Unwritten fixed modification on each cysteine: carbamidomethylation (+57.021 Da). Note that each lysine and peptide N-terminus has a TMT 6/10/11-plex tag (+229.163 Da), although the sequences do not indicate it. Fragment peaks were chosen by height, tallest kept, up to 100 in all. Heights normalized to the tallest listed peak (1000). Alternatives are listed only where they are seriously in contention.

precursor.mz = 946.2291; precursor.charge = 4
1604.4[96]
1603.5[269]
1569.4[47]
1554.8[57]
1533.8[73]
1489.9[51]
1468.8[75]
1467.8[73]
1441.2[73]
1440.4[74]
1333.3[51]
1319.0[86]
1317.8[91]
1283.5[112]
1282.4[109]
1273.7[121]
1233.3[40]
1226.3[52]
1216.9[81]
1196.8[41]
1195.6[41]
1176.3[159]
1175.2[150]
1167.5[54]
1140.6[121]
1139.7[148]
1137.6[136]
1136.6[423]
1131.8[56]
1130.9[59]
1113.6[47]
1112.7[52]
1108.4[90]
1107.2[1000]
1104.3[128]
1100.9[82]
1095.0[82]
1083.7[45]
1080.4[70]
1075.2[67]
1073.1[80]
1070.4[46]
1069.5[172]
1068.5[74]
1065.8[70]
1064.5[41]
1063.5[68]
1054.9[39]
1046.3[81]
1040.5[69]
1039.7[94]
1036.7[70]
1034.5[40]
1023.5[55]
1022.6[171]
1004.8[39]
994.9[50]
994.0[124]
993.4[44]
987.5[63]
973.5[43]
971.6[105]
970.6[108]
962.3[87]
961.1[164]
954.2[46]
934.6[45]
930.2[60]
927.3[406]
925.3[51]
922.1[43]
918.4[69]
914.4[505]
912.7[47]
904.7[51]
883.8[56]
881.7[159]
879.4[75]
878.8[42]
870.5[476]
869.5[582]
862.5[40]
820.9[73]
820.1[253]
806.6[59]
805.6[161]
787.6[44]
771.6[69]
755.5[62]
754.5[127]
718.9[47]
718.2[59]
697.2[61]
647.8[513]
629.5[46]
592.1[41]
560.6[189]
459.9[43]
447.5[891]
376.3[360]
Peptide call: HLSNVSSTGS[Phospho]IDMVDSPQLATLADEVSASLAK
Conf.: 40%
Other contenders: HLSNVSS[Phospho]TGSIDMVDSPQLATLADEVSASLAK [15%]; HLSNVS[Phospho]STGSIDMVDSPQLATLADEVSASLAK [15%]; HLSNVSST[Phospho]GSIDMVDSPQLATLADEVSASLAK [10%]
These differ only in where the modification sits.
Ions assigned (first sequence): 376.3 y1 +K, 447.5 y2 +A, 560.6 y3 +L, 647.8 y4 +S, 805.6 y6 +SA, 904.7 y7 +V, 1073.1 y19++, 1112.7 b9, 754.5 b12++ +S[Phospho]ID, 820.1 b13++ +M, 869.5 b14++ +V, 927.3 b15++ +D, 1139.7 b19++, 1175.2 b20++ +A, 1282.4 b22++ +TL, 1317.8 b23++ +A, 1216.9 b21-H2O++, 1233.3 b22-H3PO4++, 806.6 y6 iso1, 1113.6 b9 iso1

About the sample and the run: organism=Mus musculus. The sample: material: striatum; treatment: L-DOPA; extract: phosphopeptide enrichment (Fe-NTA). The protein sample was treated with trypsin for digestion. MS instrument: Orbitrap Fusion | fragmentation: CID. MS2 resolution: low (0.5 m/z tolerance).